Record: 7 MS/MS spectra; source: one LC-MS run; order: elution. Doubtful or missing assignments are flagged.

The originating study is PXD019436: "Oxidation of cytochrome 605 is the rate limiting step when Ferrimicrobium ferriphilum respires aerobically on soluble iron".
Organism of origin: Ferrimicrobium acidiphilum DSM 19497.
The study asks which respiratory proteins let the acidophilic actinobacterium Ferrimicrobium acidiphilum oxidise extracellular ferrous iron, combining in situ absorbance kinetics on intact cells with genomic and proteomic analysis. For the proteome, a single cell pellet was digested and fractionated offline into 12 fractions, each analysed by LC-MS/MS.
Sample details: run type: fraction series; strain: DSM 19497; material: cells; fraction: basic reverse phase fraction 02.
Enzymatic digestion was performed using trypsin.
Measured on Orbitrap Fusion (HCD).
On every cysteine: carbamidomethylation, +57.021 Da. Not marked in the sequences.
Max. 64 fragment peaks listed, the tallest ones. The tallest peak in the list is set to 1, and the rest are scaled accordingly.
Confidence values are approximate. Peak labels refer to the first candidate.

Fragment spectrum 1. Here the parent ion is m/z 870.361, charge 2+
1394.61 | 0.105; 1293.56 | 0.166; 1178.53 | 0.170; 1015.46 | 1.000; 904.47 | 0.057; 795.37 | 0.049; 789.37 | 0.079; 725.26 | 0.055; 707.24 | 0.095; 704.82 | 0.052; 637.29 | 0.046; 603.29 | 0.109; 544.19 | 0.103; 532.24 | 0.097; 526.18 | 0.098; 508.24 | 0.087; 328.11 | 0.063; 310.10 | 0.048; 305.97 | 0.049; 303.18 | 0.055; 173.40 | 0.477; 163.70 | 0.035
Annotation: 303.18 [y3+], 328.11 [b3-H2O+], 508.24 [y9++], 532.24 [y5+], 544.19 [b5-H2O+], 603.29 [y6+], 725.26 [b6+], 789.37 [y7+], 1015.46 [y9+], 1178.53 [y10+], 1293.56 [y11+], 1394.61 [y12+]
Rank 1: ESETDYPEWANN[Deamidated]GAR
Confidence: 90%
Also possible: ESETDYPEWAN[Deamidated]NGAR (5%)
The peaks do not settle the modification site.
Modified residues: deamidation on N12
Calculated mass: 1738.7071 Da
Matched intensity: 67%
Taxon: Ferrimicrobium acidiphilum
Precursor neutral mass: 1738.707 Da

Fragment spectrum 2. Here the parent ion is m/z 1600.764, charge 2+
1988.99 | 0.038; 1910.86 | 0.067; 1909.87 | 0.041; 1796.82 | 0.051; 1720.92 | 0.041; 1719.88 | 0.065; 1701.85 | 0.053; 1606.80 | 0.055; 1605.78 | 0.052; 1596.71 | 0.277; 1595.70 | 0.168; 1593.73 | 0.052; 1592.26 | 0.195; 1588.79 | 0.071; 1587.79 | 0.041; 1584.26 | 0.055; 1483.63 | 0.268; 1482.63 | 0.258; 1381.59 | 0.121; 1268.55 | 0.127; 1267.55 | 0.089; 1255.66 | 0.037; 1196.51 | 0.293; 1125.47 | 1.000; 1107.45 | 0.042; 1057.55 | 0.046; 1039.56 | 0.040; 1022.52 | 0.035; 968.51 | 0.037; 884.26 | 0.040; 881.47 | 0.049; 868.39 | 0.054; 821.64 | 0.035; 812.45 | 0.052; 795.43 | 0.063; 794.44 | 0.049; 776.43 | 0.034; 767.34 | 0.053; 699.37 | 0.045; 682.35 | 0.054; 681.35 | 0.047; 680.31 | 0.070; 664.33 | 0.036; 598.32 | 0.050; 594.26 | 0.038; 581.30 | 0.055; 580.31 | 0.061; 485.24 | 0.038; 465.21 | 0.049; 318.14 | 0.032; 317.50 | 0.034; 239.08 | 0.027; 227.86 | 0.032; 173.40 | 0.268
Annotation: 465.21 [y4+], 485.24 [b5+], 580.31 [b6-H2O+], 581.30 [b6-NH3+], 598.32 [b6+], 680.31 [y6+], 681.35 [b7-H2O+], 682.35 [b7-NH3+], 699.37 [b7+], 767.34 [y7+], 794.44 [b8-H2O+], 795.43 [b8-NH3+], 812.45 [b8+], 868.39 [y8+], 881.47 [b9-H2O+], 968.51 [b10-H2O+], 1039.56 [b11-H2O+], 1057.55 [b11+], 1107.45 [y10-H2O+], 1125.47 [y10+], 1196.51 [y11+], 1267.55 [y12+], 1268.55 [y12+ isotope], 1381.59 [y13+], 1482.63 [y14+], 1483.63 [y14+ isotope], 1587.79 [b16-H2O+], 1588.79 [b16-NH3+], 1592.26 [precursor-NH3++], 1595.70 [y15+], 1596.71 [y15+ isotope], 1605.78 [b16+], 1701.85 [b17-NH3+], 1909.87 [y18+]
Rank 1: QAGIN[Deamidated]ITLSSASFNTVITNAAPCTSSQASCK
Confidence: 80%
Also possible: Q[Deamidated]AGINITLSSASFNTVITNAAPCTSSQASCK (10%)
The peaks do not settle the modification site.
Taxon: Ferrimicrobium acidiphilum
Precursor neutral mass: 3199.513 Da

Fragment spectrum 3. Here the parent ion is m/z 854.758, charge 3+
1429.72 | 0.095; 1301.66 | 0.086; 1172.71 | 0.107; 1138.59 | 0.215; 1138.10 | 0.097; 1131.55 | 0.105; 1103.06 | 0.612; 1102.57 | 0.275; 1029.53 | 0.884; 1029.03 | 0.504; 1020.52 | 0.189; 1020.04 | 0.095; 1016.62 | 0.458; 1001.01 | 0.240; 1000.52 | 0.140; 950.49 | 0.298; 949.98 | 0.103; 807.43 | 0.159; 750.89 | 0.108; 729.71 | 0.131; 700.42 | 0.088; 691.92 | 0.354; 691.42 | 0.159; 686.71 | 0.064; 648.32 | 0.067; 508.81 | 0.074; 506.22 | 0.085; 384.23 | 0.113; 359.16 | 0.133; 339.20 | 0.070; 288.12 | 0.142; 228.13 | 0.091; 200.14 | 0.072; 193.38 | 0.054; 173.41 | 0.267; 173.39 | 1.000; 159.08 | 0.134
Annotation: 159.08 [b2+], 200.14 [y2-H2O+], 288.12 [b3+], 359.16 [b4+], 384.23 [int LAQA], 506.22 [b5+], 750.89 [y14++], 807.43 [y15++], 949.98 [y18++], 1000.52 [y19++], 1001.01 [y19++ isotope], 1020.52 [y20-NH3++], 1029.03 [y20++], 1029.53 [y20++ isotope], 1102.57 [y21++], 1131.55 [y10+], 1138.10 [y22++], 1301.66 [y12+], 1429.72 [y13+]
Rank 1: SAEAFGTGEVLAQAVQATHSFNQAK
Confidence: 90%
Modified residues: none
Calculated mass: 2561.2510 Da
Matched intensity: 47%
Taxon: Ferrimicrobium acidiphilum
Precursor neutral mass: 2561.252 Da
Cleavage: one end was not made by the enzyme

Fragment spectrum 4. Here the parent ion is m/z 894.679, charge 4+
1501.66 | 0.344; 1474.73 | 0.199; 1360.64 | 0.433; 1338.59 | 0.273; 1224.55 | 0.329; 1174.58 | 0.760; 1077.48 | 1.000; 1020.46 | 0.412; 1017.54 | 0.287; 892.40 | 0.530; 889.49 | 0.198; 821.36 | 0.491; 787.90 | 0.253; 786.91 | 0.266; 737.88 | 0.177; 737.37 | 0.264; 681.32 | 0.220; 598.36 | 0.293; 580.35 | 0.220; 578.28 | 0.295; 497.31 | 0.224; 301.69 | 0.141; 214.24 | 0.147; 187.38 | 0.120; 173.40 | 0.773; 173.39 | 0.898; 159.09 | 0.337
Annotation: 159.09 [immonium W], 497.31 [b6+], 578.28 [y6+], 580.35 [b7-H2O+], 598.36 [b7+], 821.36 [y8+], 892.40 [y9+], 1020.46 [y11+], 1077.48 [y12+], 1174.58 [b13+], 1224.55 [y13+], 1338.59 [y14+], 1360.64 [b14+], 1501.66 [y15+]
Rank 1: IVGGVATPSGN[Deamidated]GYWLVSSTGAVYNFGGAANEGDTASK
Confidence: 90%
Modified residues: deamidation on N11
Calculated mass: 3574.6852 Da
Matched intensity: 60%
Taxon: Ferrimicrobium acidiphilum
Precursor neutral mass: 3574.687 Da

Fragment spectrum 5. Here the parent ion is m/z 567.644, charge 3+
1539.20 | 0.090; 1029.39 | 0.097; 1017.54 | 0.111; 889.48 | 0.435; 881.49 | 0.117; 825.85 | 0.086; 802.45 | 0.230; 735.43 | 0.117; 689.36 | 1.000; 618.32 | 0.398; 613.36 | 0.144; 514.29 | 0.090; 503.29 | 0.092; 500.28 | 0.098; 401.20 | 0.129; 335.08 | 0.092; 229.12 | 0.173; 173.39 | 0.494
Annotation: 229.12 [b2+], 401.20 [b4+], 503.29 [y4+], 514.29 [b5+], 613.36 [b6+], 618.32 [y5+], 689.36 [y6+], 802.45 [y7+], 881.49 [b9-H2O+], 889.48 [y8+], 1017.54 [y9+]
Rank 1: LDATLVAQSIADQISR
Confidence: 99%
Modified residues: none
Calculated mass: 1699.9105 Da
Matched intensity: 73%
Taxon: Ferrimicrobium acidiphilum
Precursor neutral mass: 1699.910 Da
Cleavage: one end was not made by the enzyme

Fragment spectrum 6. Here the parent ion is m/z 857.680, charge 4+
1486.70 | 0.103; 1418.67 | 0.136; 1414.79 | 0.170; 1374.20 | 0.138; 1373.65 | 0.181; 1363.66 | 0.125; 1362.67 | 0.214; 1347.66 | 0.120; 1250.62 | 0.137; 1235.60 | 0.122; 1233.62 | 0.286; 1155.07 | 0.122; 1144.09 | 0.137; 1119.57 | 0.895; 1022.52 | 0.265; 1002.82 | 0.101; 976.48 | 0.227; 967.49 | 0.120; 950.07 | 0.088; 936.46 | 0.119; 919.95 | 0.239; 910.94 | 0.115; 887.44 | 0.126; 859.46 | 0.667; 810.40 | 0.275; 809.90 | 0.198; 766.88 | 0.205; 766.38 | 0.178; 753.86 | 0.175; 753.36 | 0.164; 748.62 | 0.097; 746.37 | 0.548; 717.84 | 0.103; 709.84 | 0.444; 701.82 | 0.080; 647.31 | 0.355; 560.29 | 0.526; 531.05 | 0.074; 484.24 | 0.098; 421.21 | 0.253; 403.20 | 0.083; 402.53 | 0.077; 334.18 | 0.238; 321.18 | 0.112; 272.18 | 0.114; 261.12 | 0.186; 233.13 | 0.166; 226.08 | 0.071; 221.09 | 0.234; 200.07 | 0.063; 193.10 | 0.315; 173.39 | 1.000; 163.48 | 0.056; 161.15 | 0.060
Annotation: 193.10 [a2+], 221.09 [b2+], 233.13 [int PY-CO], 261.12 [int PY], 321.18 [y3+], 334.18 [b3+], 403.20 [b4-H2O+], 421.21 [b4+], 484.24 [y4+], 560.29 [y9++], 647.31 [y5+], 746.37 [y6+], 859.46 [y7+], 910.94 [b16-H2O++], 919.95 [b16++], 967.49 [b17-H2O++], 976.48 [b17++], 1002.82 [y25+++], 1022.52 [y8+], 1119.57 [y9+], 1233.62 [y10+], 1250.62 [y21++], 1362.67 [y11+]
Rank 1: GYLSPYFVTNPDRQEAILENPYIVYYSSK via the M+1 peak
Confidence: 99%
Modified residues: none
Calculated mass: 3425.6820 Da
Matched intensity: 55%
Taxon: Ferrimicrobium acidiphilum
Precursor neutral mass: 3426.691 Da (M+1 peak)

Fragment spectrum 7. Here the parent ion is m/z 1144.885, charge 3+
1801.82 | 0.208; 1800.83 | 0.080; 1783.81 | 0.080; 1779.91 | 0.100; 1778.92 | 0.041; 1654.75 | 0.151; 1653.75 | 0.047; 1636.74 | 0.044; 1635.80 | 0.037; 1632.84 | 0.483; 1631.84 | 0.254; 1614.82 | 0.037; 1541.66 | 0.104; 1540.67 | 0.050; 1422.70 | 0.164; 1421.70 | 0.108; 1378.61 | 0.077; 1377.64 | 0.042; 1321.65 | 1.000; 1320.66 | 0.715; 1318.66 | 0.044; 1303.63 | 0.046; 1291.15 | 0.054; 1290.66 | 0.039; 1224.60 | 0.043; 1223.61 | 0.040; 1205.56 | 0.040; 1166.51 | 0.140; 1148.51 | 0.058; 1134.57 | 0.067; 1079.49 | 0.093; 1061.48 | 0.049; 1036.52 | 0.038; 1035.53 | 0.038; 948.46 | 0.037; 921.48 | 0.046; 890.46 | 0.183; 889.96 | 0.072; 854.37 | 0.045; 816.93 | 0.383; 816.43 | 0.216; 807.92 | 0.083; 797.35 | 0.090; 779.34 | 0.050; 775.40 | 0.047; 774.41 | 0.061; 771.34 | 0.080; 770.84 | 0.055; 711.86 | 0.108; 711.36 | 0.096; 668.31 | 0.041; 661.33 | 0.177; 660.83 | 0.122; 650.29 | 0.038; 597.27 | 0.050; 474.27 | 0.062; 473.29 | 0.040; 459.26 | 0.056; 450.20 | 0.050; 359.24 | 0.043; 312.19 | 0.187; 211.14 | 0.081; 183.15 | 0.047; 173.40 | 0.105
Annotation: 183.15 [int PL-CO], 211.14 [int PL], 312.19 [int PLT], 359.24 [y3+], 450.20 [b5+], 459.26 [int FPLT], 473.29 [y4+], 597.27 [b6+], 650.29 [b7-H2O+], 660.83 [y12++], 661.33 [y12++ isotope], 668.31 [b7+], 711.36 [y13++], 711.86 [y13++ isotope], 774.41 [y7+], 779.34 [b8-H2O+], 797.35 [b8+], 807.92 [y15-NH3++], 816.43 [y15++], 816.93 [y15++ isotope], 854.37 [b9+], 889.96 [y16++], 921.48 [y8+], 1035.53 [y9+], 1061.48 [b12-H2O+], 1079.49 [b12+], 1148.51 [b13-H2O+], 1166.51 [b13+], 1223.61 [y11+], 1303.63 [y12-NH3+], 1318.66 [y25++], 1320.66 [y12+], 1321.65 [y12+ isotope], 1378.61 [b15+], 1421.70 [y13+], 1422.70 [y13+ isotope], 1541.66 [b16+], 1614.82 [y15-NH3+], 1631.84 [y15+], 1632.84 [y15+ isotope], 1636.74 [b17-H2O+], 1654.75 [b17+], 1778.92 [y16+], 1783.81 [b18-H2O+], 1801.82 [b18+]
Rank 1: GGTAYFAEGPGASPN[Deamidated]YIFPLTPSTNFSVDNLAR
Confidence: 85%
Modified residues: deamidation on N15
Calculated mass: 3431.6310 Da
Matched intensity: 84%
Taxon: Ferrimicrobium acidiphilum
Precursor neutral mass: 3431.633 Da